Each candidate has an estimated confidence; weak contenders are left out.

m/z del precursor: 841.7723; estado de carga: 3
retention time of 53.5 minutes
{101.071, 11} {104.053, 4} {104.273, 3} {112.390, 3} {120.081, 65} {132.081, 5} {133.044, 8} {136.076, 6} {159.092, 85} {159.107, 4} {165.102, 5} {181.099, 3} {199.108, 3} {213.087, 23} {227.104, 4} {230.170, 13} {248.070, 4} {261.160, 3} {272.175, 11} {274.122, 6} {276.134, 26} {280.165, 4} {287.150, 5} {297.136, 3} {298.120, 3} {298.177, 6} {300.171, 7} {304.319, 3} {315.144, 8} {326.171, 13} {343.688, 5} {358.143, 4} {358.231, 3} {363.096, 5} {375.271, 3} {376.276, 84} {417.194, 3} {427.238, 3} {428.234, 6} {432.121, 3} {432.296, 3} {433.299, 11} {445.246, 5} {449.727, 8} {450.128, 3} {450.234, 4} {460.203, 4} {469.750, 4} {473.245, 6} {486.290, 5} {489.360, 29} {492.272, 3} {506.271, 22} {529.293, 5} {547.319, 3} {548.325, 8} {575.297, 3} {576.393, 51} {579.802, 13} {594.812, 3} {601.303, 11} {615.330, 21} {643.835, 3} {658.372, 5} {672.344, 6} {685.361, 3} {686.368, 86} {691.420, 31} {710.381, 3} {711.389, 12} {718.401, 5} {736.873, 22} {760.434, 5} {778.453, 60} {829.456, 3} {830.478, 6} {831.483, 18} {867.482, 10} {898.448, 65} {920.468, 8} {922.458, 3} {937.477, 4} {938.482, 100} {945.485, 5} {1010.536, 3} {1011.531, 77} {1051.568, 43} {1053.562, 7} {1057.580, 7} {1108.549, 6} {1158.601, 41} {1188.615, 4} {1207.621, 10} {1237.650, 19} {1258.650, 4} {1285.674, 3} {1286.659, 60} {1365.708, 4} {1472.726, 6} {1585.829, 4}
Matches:
#1 [TMT6plex]-QQEAPDLFQWLC[Carbamidomethyl]SDSLK[TMT6plex] | almost certain
Modifications: a TMT 6/10/11-plex tag on the N-terminus, carbamidomethylation on C12 and a TMT 6/10/11-plex tag on K17 | Elemental formula: C107[13C]8H177N25[15N]2O34S | Theoretical neutral mass: 2522.2881 Da | Intensity explained: 77% | Taxon: Rattus norvegicus
Fragment ions: {"Imm-Q": 101.071, "Imm-F": 120.081, "Imm-C(cam)": 133.044, "Imm-W": 159.092, "internal-PD": 213.087, "intact tag": 230.170, "internal-C[Carbamidomethyl]S": 248.070, "internal-LF": 261.160, "internal-WL-28": 272.175, "internal-LC[Carbamidomethyl]": 274.122, "internal-FQ": 276.134, "internal-QW-28": 287.150, "internal-WL": 300.171, "internal-QW": 315.144, "internal-PDL": 326.171, "b1": 358.231, "internal-C[Carbamidomethyl]SD": 363.096, "y1": 376.276, "internal-C[Carbamidomethyl]SDS": 450.128, "internal-WLC[Carbamidomethyl]": 460.203, "y6^2+": 469.750, "b2": 486.290, "y2": 489.360, "internal-LFQW": 575.297, "y3": 576.393, "internal-PDLFQ": 601.303, "b3": 615.330, "a4": 658.372, "b4": 686.368, "y4": 691.420, "y5": 778.453, "b6": 898.448, "y6-18": 920.468, "y6": 938.482, "b7": 1011.531, "y7": 1051.568, "b8": 1158.601, "y8": 1237.650, "b9": 1286.659, "y9": 1365.708, "b11": 1585.829}

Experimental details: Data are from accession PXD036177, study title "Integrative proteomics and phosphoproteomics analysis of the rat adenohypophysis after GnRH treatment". Origin (species): Rattus norvegicus. The protein sample was treated with trypsin for digestion. MS instrument: Q Exactive HF | fragmentation: HCD.